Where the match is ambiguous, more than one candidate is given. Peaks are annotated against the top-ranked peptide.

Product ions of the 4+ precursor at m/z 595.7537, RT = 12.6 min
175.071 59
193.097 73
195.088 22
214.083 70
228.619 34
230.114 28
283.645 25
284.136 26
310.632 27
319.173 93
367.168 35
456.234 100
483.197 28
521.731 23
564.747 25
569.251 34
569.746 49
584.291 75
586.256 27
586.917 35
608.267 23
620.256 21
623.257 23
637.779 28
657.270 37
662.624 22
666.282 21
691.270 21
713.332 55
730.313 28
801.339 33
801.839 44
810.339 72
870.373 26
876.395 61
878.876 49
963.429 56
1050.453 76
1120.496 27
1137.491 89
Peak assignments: 319.17 y3; 456.23 y4; 228.62 y4^2+; 584.29 y5; 713.33 y6; 876.40 y7; 963.43 y8; 1050.45 y9; 1137.49 y10; 569.25 y10^2+; 637.78 y11^2+; 666.28 y12^2+; 810.34 y16^2+; 878.88 y17^2+; 586.26 y17^3+; 662.62 y19^3+; 175.07 b2; 283.65 y5-H2O^2+; 284.14 y5-NH3^2+; 801.34 y16-H2O^2+; 801.84 y16-NH3^2+; 214.08 b3-H2O; 657.27 b14-NH3^2+; 195.09 HG internal; 230.11 TQ internal
Peptide candidates: {"SSGYTQHGSGSGHSSSYEQHGSR": 0.99}
Modifications: none | Peptide ends: one end was not made by the enzyme

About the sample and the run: The biological material was derived from Arabidopsis thaliana. Digestion enzyme: trypsin. Tandem mass spectra were obtained on Q Exactive by means of HCD fragmentation.